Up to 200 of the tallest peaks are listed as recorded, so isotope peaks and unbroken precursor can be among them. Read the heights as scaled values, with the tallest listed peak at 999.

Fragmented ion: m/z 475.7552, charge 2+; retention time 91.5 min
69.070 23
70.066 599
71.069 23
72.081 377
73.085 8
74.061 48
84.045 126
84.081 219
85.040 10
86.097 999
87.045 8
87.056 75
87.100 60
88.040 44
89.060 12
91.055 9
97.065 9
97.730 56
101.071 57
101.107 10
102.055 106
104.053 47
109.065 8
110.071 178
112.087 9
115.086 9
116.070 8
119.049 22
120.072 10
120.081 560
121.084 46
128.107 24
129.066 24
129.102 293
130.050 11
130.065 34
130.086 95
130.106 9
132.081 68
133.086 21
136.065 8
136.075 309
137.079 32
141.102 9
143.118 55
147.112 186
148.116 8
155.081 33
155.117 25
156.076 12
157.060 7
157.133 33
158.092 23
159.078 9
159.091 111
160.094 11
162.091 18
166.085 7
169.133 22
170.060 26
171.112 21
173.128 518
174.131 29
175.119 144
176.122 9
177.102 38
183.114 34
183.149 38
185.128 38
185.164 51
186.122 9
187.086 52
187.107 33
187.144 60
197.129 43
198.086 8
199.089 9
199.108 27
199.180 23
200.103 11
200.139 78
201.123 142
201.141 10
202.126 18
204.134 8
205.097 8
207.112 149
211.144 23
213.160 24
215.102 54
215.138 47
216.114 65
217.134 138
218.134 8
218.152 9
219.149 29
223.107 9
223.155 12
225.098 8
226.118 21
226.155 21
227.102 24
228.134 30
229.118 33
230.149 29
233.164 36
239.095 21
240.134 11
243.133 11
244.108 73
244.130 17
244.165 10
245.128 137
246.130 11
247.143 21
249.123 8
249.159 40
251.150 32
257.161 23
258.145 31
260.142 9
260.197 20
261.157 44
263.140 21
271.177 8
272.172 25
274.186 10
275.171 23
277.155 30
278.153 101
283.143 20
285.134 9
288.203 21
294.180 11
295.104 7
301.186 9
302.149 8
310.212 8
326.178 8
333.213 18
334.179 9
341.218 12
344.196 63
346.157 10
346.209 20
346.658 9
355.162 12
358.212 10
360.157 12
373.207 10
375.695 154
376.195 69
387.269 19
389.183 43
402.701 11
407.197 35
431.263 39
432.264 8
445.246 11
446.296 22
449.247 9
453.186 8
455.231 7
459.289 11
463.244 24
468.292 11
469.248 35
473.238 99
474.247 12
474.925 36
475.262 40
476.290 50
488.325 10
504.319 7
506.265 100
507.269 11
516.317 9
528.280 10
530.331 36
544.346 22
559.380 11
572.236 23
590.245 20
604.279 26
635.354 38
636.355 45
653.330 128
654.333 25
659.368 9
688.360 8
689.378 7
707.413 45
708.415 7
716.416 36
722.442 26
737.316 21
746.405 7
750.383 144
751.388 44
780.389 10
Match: SIPFVEMK
Confidence: secure
PTMs: none | Elemental formula: C44H71N9O12S | Calculated monoisotopic mass: 949.4943 Da | Matched intensity: 59% | Cleavages seen: 6 of 7 | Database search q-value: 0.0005 | From protein: Tenascin-R (Tnr, Q8BYI9) | Location: 1332-1339 | Stretches of unproven order: S1-I2
Peak labels: 147.112 (y1) | 278.153 (y2) | 407.197 (y3) | 506.265 (y4) | 653.330 (y5) | 750.383 (y6) | 375.695 (y6^2) | 201.123 (b2) | 445.246 (b4) | 129.102 (y1-18) | 130.086 (y1-17) | 260.142 (y2-18) | 389.183 (y3-18) | 183.114 (b2-18) | 173.128 (a2) | 183.149 (internal-IP-28) | 211.144 (internal-IP) | 217.134 (internal-PF-28) | 219.149 (internal-FV-28) | 229.118 (internal-VE) | 245.128 (internal-PF) | 247.143 (internal-FV) | 344.196 (internal-PFV) | 358.212 (internal-IPF) | 360.157 (internal-VEM) | 473.238 (internal-PFVE) | 604.279 (internal-PFVEM) | 70.066 (immonium P) | 72.081 (immonium V) | 84.045 (immonium E-18) | 84.081 (immonium K-17) | 86.097 (immonium L/I) | 101.107 (immonium K) | 102.055 (immonium E) | 104.053 (immonium M) | 120.081 (immonium F) | 71.069 (immonium P isotope) | 73.085 (immonium V isotope) | 87.100 (immonium L/I isotope) | 121.084 (immonium F isotope) | 148.116 (y1 isotope) | 174.131 (a2 isotope) | 202.126 (b2 isotope) | 246.130 (internal-PF isotope) | 376.195 (y6^2 isotope) | 474.247 (internal-PFVE isotope) | 507.269 (y4 isotope) | 654.333 (y5 isotope) | 751.388 (y6 isotope)

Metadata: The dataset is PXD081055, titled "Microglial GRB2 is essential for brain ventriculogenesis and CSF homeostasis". Derived from Mus musculus. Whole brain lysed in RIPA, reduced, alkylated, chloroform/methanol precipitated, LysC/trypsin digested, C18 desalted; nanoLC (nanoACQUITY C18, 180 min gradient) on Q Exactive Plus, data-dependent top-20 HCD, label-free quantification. Experimental condition: material: whole brain; genotype: wild type (Grb2 fl/fl control). Proteolysis: trypsin. Mass spectrometer Q Exactive Plus, fragmentation HCD.